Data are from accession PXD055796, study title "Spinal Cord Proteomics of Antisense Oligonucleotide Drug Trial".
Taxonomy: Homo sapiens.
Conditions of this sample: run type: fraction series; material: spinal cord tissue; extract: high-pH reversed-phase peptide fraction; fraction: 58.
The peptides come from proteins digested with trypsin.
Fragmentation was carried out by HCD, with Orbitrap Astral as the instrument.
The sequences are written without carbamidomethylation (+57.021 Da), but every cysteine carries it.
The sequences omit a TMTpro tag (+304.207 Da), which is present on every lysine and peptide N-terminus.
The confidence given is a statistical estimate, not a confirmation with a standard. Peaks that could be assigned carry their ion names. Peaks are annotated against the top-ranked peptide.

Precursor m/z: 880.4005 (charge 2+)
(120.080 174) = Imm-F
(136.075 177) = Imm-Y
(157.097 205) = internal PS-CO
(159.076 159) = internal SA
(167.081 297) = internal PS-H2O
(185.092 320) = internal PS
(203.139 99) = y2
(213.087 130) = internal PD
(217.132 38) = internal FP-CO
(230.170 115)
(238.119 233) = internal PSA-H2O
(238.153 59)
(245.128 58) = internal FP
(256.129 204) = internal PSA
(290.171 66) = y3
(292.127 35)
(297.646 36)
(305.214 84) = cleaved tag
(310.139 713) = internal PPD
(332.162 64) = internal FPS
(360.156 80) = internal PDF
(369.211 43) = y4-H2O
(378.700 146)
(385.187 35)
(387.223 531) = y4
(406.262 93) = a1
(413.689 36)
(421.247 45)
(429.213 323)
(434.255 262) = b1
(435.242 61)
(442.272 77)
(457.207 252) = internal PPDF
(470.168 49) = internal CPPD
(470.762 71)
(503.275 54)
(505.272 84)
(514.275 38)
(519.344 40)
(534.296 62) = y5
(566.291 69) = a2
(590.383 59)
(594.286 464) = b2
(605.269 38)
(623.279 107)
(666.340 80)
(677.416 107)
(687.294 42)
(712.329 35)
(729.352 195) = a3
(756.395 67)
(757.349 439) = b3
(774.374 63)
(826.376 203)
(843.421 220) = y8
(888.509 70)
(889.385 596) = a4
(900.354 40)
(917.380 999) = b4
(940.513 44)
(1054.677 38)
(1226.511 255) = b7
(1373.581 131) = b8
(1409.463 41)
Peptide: ECYCPPDFPSAL - 99%
Modified residues: only the fixed ones
Formula: C72[13C]7H115N15[15N]2O24S2
Backbone bonds with an ion: 8 of 11
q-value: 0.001
Source protein: Prolargin (PRELP, P51888)
Location: 76-87
Precursor neutral mass: 1758.786 Da
Residues the ladder does not order: P5-D7, A11-L12